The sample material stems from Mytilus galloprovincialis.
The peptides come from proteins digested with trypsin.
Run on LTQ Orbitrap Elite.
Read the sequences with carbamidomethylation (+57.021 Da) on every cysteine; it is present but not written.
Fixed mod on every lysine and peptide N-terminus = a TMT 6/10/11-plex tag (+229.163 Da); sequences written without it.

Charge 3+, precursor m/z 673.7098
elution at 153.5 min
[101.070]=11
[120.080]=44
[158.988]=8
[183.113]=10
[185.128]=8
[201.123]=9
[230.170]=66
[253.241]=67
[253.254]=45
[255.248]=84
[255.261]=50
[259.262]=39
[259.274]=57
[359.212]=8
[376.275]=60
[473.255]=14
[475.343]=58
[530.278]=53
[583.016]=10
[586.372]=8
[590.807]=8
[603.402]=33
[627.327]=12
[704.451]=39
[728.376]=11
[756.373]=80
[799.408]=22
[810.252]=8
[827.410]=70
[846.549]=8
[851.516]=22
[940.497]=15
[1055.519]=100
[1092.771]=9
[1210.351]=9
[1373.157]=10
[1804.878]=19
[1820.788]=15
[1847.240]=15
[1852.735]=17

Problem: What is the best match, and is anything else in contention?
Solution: ENGPEALDLFTQVK
Conf.: 99%

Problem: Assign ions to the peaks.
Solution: b8 1055.519 | b5 756.373 | b6 827.410 | whole tag 230.170 | y1 376.275 | y2 475.343 | b3 530.278 | imm. F 120.080 | y4 704.451 | y3 603.402 | y5 851.516 | b7 940.497 | b2 473.255 | b4 627.327 | imm. Q 101.070 | a5 728.376 | y3-NH3 586.372 | b1 359.212 | int. AL 185.128

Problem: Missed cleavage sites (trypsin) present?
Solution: None present.

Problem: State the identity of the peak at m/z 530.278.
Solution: m/z 530.278 corresponds to b3, i.e. the first 3 residues (ENG), charge 1+.